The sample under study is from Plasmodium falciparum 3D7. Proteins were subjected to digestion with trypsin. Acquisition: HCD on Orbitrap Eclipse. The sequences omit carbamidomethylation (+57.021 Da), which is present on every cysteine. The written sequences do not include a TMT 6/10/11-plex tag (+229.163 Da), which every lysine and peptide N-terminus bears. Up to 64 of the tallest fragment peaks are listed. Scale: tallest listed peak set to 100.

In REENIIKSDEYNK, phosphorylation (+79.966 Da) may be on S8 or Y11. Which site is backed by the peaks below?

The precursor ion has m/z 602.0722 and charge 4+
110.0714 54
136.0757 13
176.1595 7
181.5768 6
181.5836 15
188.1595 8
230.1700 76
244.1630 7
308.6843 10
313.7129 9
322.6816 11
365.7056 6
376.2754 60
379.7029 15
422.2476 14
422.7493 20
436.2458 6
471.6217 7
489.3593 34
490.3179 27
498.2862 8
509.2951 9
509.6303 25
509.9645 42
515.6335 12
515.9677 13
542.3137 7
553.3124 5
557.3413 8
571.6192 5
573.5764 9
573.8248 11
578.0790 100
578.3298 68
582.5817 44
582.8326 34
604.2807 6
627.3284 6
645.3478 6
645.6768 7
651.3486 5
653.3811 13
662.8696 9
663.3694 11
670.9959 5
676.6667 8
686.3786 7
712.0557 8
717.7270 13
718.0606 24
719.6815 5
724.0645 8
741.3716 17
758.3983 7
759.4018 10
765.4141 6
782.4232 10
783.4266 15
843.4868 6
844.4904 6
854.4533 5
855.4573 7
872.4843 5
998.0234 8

y3 at 653.3811 and y4 at 782.4232 can be explained by S8 but not by Y11. The modified site is S8, giving REENIIKS(+79.97)DEYNK.

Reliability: confident
Assignments:
imm(Y) 136.0757
whole tag 230.1700
b3++ 322.6816
y1 376.2754
b4++ 379.7029
b5++ 436.2458
y2 490.3179
b2-NH3 498.2862
b3-NH3 627.3284
y3 653.3811
b4-NH3 741.3716
b4 758.3983
y4 782.4232
b5-NH3 854.4533